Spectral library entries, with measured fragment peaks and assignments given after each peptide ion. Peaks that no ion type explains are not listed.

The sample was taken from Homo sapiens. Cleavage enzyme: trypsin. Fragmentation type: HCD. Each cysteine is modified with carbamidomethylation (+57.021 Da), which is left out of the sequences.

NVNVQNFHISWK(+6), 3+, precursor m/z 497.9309
Mz 120.08 Int 29 [imm F]
Mz 135.12 Int 50 [y1-H2O]
Mz 136.11 Int 45 [y1-NH3]
Mz 153.13 Int 92 [y1]
Mz 159.09 Int 44 [imm W]
Mz 186.12 Int 1000 [a2]
Mz 197.09 Int 35 [b2-NH3]
Mz 214.12 Int 245 [b2]
Mz 228.13 Int 34 [int VQ]
Mz 251.15 Int 19 [int HI]
Mz 328.16 Int 21 [b3]
Mz 339.21 Int 55 [y2]
Mz 342.18 Int 28 [int NVQ]
Mz 412.23 Int 24 [y6++]
Mz 426.24 Int 120 [y3]
Mz 469.25 Int 37 [y7++]
Mz 512.27 Int 16 [int NFHI]
Mz 524.28 Int 69 [y8-H2O++]
Mz 524.77 Int 122 [b9-H2O++]
Mz 527.24 Int 19 [int QNFH]
Mz 533.28 Int 42 [y8++]
Mz 539.33 Int 70 [y4]
Mz 582.82 Int 53 [y9++]
Mz 631.33 Int 35 [y10-NH3++]
Mz 639.84 Int 59 [y10++]
Mz 640.34 Int 74 [y10++ isotope]
Mz 676.39 Int 72 [y5]
Mz 677.40 Int 16 [y5 isotope]
Mz 823.46 Int 44 [y6]
Mz 937.50 Int 120 [y7]
Mz 1047.55 Int 21 [y8-H2O]
Mz 1048.53 Int 67 [b9-H2O]
Mz 1065.56 Int 132 [y8]
Estimated confidence: confident

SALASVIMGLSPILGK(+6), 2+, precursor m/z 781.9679
Mz 153.13 Int 181 [y1]
Mz 159.08 Int 279 [b2]
Mz 210.15 Int 454 [y2]
Mz 254.15 Int 152 [b3-H2O]
Mz 272.16 Int 977 [b3]
Mz 323.24 Int 293 [y3]
Mz 343.20 Int 370 [b4]
Mz 371.23 Int 166 [int LASV]
Mz 411.26 Int 149 [int LSPI]
Mz 412.22 Int 272 [b5-H2O]
Mz 430.23 Int 247 [b5]
Mz 511.29 Int 578 [b6-H2O]
Mz 529.30 Int 263 [b6]
Mz 533.38 Int 734 [y5]
Mz 620.42 Int 274 [y6]
Mz 921.55 Int 961 [y9]
Mz 1034.64 Int 1000 [y10]
Estimated confidence: confident

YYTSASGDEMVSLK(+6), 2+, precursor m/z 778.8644
Mz 135.12 Int 37 [y1-H2O]
Mz 136.08 Int 991 [imm Y]
Mz 136.11 Int 28 [y1-NH3]
Mz 153.13 Int 115 [y1]
Mz 161.09 Int 35 [int TS-CO]
Mz 171.08 Int 63 [int TS-H2O]
Mz 173.13 Int 45 [int SL-CO]
Mz 189.09 Int 47 [int TS]
Mz 201.12 Int 77 [int SL]
Mz 237.12 Int 34 [int YT-CO]
Mz 242.11 Int 68 [int TSA-H2O]
Mz 260.13 Int 22 [int TSA]
Mz 265.12 Int 62 [int YT]
Mz 266.22 Int 44 [y2]
Mz 299.14 Int 1000 [a2]
Mz 327.13 Int 346 [b2]
Mz 353.25 Int 163 [y3]
Mz 410.17 Int 40 [b3-H2O]
Mz 428.18 Int 72 [b3]
Mz 452.32 Int 84 [y4]
Mz 497.20 Int 46 [b4-H2O]
Mz 606.80 Int 31 [y12-H2O++]
Mz 688.33 Int 82 [y13-H2O++]
Mz 712.41 Int 63 [y6]
Mz 769.86 Int 68 [precursor-H2O++]
Mz 884.45 Int 160 [y8]
Mz 971.48 Int 396 [y9]
Mz 1042.52 Int 227 [y10]
Mz 1129.55 Int 370 [y11]
Mz 1230.59 Int 584 [y12]
Mz 1393.65 Int 70 [y13]
Estimated confidence: confident